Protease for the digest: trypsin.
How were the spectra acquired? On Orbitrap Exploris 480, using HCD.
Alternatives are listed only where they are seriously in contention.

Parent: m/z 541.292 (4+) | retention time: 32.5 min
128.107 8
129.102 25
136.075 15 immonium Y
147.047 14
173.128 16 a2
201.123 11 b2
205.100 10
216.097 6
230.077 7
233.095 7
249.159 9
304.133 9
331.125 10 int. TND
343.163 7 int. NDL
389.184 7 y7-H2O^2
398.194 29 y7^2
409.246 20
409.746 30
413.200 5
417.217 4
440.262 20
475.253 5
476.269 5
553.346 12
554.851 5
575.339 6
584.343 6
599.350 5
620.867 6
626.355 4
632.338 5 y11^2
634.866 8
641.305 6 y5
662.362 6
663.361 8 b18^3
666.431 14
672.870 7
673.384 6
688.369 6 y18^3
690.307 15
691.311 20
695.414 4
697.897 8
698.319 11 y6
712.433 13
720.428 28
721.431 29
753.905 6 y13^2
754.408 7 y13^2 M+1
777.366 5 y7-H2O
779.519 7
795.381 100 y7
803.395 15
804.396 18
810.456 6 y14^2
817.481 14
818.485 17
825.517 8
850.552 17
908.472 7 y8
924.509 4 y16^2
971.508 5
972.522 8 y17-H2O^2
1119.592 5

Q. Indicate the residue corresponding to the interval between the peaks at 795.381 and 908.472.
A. Gap of 113.091 observed, consistent with residue mass 113.084 for leucine or isoleucine (L/I).

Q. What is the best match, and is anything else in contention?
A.
1) VTNDLLDKINKLPGTMYAR (prob. 90%)
Probably mixed in: TMALLIPAPR, charge 2, m/z 541.82; its peaks: 233.095 b2; 304.133 b3; 417.217 b4; 440.262 y4; 553.346 y5; 666.431 y6; 850.552 y8